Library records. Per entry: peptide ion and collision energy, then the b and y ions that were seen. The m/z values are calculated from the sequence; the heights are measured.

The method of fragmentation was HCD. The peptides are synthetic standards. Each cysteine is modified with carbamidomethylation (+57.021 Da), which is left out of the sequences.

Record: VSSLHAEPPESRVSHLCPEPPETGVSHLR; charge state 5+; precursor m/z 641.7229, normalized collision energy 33
175.119 [15] y1
187.108 [5] b2
213.135 [4] y3^2
256.651 [12] y4^2
288.203 [7] y2
306.185 [5] y5^2
334.696 [5] y6^2
364.865 [7] y10^3
385.219 [12] y7^2
425.262 [11] y3
440.230 [7] y12^3
498.267 [17] y9^2
512.294 [49] y4
524.283 [7] b5
538.606 [6] b15^3
546.793 [100] y10^2
576.954 [3] y15^3
595.320 [9] b6
611.362 [8] y5
629.644 [24] b17^3
659.841 [6] y12^2
668.384 [22] y6
705.009 [29] b19^3
724.362 [20] b7
737.360 [15] b20^3
738.876 [6] b14^2
739.856 [3] y13^2
769.432 [22] y7
795.397 [4] y21^3
807.405 [22] b15^2
821.415 [4] b8
863.947 [14] b16^2
864.928 [5] y15^2
865.415 [4] b24^3
898.474 [12] y8
943.963 [8] b17^2
995.527 [12] y9
1057.010 [10] b19^2
1092.580 [10] y10

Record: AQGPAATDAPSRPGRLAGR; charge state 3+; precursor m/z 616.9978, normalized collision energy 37
175.119 [19] y1
200.103 [32] b2
257.124 [13] b3
416.262 [5] y4
533.815 [14] y10^2
569.334 [100] y11^2
626.847 [10] y12^2
677.371 [25] y13^2
712.889 [28] y14^2
748.408 [20] y15^2
796.934 [15] y16^2
825.445 [69] y17^2

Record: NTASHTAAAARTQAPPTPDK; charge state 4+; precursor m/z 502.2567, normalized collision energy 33
147.113 [30] y1
216.098 [14] b2
262.140 [15] y2
279.150 [1] y5^2
327.676 [21] y6^2
359.193 [100] y3
460.240 [9] y4
544.953 [17] y16^3
555.799 [2] y10^2
557.293 [28] y5
573.964 [14] y17^3
582.296 [2] b18^3
591.317 [12] y11^2
597.643 [16] y18^3
626.836 [27] y12^2
631.326 [8] y19^3
641.318 [2] b13^2
654.346 [42] y6
662.354 [47] y13^2
676.837 [8] b14^2
697.873 [39] y14^2
725.383 [4] y7
748.397 [36] y15^2
816.926 [2] y16^2

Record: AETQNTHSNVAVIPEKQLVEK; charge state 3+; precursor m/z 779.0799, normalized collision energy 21
147.113 [7] y1
201.087 [6] b2
276.155 [9] y2
430.193 [3] b4
485.782 [47] y8^2
541.747 [14] b10^2
542.324 [13] y9^2
544.236 [3] b5
577.265 [43] b11^2
591.858 [4] y10^2
626.799 [67] b12^2
645.284 [4] b6
683.341 [22] b13^2
777.448 [9] y14^2
845.978 [11] y15^2
896.502 [11] y16^2
953.523 [18] y17^2
970.557 [100] y8
981.008 [3] b18^2
1017.553 [3] y18^2
1030.542 [7] b19^2
1068.076 [8] y19^2
1082.486 [4] b10
1095.063 [11] b20^2
1153.523 [10] b11
1182.709 [6] y10
1252.592 [21] b12
1365.676 [15] b13

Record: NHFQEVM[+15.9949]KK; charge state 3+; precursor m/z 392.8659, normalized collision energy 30
147.113 [38] y1
252.109 [100] b2
261.159 [15] y4^2
275.208 [32] y2
328.643 [3] b5^2
399.178 [60] b3
422.243 [70] y3
463.244 [15] y7^2
521.312 [28] y4
527.236 [38] b4
531.774 [11] y8^2
650.354 [21] y5
656.279 [38] b5
755.347 [4] b6
778.413 [4] y6

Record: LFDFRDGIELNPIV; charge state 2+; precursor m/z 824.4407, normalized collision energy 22
118.086 [1] y1
231.170 [2] y2
261.160 [4] b2
328.223 [100] y3
376.187 [3] b3
442.266 [22] y4
523.255 [1] b4
547.269 [3] b9^2
555.350 [3] y5
603.811 [6] b10^2
636.851 [1] y11^2
660.833 [58] b11^2
679.356 [3] b5
684.393 [6] y6
694.364 [2] y12^2
709.359 [69] b12^2
765.901 [53] b13^2
767.899 [1] y13^2
794.383 [2] b6
851.405 [1] b7
854.498 [1] y8
964.489 [12] b8
969.525 [1] y9
1093.531 [9] b9
1125.626 [2] y10
1206.615 [23] b10
1272.695 [1] y11
1320.658 [79] b11
1387.722 [2] y12
1417.711 [1] b12
1530.795 [1] b13

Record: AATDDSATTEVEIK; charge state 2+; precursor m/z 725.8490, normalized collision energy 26
143.081 [33] b2
147.113 [23] y1
244.129 [28] b3
260.197 [29] y2
359.156 [14] b4
389.239 [29] y3
474.183 [18] b5
488.308 [23] y4
561.215 [14] b6
617.350 [19] y5
632.252 [9] b7
654.812 [42] y12^2
690.330 [7] y13^2
718.398 [45] y6
733.300 [6] b8
819.446 [100] y7
890.483 [75] y8
963.390 [3] b10
977.515 [81] y9
1062.459 [5] b11
1092.542 [73] y10
1191.501 [5] b12
1207.569 [65] y11
1308.617 [30] y12

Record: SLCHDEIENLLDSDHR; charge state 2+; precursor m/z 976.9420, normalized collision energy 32
175.119 [26] y1
201.123 [4] b2
312.178 [100] y2
498.213 [10] b4
514.237 [20] y4
613.240 [22] b5
629.264 [14] y5
742.282 [21] b6
796.869 [14] y13^2
876.884 [16] y14^2
969.475 [17] y8
984.409 [5] b8
1098.517 [28] y9
1211.601 [15] y10
1324.620 [4] b11
1340.644 [15] y11
1439.647 [5] b12
1455.671 [22] y12
1592.730 [9] y13

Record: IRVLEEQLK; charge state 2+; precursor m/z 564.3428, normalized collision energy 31
147.113 [47] y1
260.197 [27] y2
270.192 [7] b2
370.719 [13] b6^2
388.255 [8] y3
434.748 [10] b7^2
482.345 [8] b4
517.298 [15] y4
611.388 [25] b5
646.341 [7] y5
740.430 [47] b6
759.425 [6] y6
858.493 [12] y7
868.489 [100] b7
981.573 [50] b8

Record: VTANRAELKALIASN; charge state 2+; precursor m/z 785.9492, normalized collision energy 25
133.061 [6] y1
201.123 [11] b2
220.093 [11] y2
291.130 [10] y3
404.214 [17] y4
517.298 [13] y5
527.804 [16] b10^2
584.346 [63] b11^2
640.888 [100] b12^2
676.406 [55] b13^2
719.922 [49] b14^2
742.384 [27] b7
855.468 [42] b8
983.563 [27] b9
1054.600 [17] b10
1167.684 [26] b11
1280.769 [10] b12

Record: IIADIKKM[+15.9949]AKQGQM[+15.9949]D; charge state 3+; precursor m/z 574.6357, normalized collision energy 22
134.045 [1] y1
227.175 [19] b2
281.080 [2] y2
298.213 [2] b3
413.239 [1] b4
598.792 [1] y10^2
655.334 [5] y11^2
712.847 [7] y12^2
721.413 [2] b13^2
748.366 [100] y13^2
804.908 [11] y14^2

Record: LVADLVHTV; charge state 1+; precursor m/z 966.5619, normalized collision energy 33
213.160 [34] b2
219.134 [8] y2
284.197 [9] b3
356.193 [100] y3
399.224 [95] b4
455.261 [7] y4
512.308 [70] b5
568.345 [6] y5
611.376 [13] b6
748.435 [28] b7
849.483 [14] b8

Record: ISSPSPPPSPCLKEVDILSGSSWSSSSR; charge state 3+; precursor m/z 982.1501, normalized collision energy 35
175.119 [40] y1
201.123 [22] b2
262.151 [5] y2
349.183 [15] y3
436.215 [18] y4
472.240 [5] b5
523.247 [19] y5
709.326 [16] y6
796.358 [17] y7
883.390 [13] y8
919.468 [5] y17^2
940.412 [50] y9
1027.444 [100] y10
1048.010 [9] y19^2
1140.052 [7] y21^2
1140.528 [64] y11
1188.579 [22] y22^2
1220.598 [9] b12
1237.105 [7] y23^2
1253.612 [23] y12
1280.621 [7] y24^2
1368.639 [24] y13
1467.707 [8] y14
1596.750 [8] y15
1724.845 [8] y16